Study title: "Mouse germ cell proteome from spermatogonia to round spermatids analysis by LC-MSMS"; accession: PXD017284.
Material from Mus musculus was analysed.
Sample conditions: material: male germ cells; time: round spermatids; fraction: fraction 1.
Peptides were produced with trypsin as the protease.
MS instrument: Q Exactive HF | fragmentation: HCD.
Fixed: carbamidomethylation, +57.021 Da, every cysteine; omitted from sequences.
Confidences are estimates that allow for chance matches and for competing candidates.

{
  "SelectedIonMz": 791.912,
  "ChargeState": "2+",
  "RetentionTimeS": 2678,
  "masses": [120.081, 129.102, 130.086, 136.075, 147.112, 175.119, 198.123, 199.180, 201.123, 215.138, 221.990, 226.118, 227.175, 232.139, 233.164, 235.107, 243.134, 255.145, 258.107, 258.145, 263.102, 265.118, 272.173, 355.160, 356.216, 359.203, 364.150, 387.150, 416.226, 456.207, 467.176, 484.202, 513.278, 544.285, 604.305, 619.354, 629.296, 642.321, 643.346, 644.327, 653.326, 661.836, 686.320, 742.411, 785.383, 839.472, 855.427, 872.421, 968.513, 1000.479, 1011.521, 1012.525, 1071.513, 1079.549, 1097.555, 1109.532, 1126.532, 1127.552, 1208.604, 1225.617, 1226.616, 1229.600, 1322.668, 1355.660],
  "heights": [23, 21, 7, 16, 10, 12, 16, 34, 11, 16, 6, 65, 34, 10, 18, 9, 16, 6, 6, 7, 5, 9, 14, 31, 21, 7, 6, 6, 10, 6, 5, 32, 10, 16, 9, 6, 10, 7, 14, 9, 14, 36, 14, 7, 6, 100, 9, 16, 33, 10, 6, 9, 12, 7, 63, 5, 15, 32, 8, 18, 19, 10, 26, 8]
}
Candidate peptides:
1. FLPQEEPVVQGSPR: almost certain
Share of listed intensity explained: 57%; Cleavages seen: 12 of 13; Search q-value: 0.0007; Neutral mass: 1581.809 Da; Termini: one end was not made by the enzyme; Order taken from the database: F1-L2
Annotation: y8 at 839.472; internal-PQ at 226.118; y10 at 1097.555; y12^2 at 661.836; y9 at 968.513; internal-PQEE at 484.202; internal-PQE at 355.160; y12 at 1322.668; immonium F at 120.081; y11 iso1 at 1226.616; y11 at 1225.617; a2 at 233.164; internal-PQ-CO at 198.123; y5 at 544.285; y6 at 643.346; y12-NH3^2 at 653.326; y2 at 272.173; y1 at 175.119; y4 at 416.226; y11-H2O^2 at 604.305; y7 at 742.411; y3 at 359.203; y10-H2O at 1079.549; internal-QE at 258.107; internal-QEE at 387.150; y2-NH3 at 255.145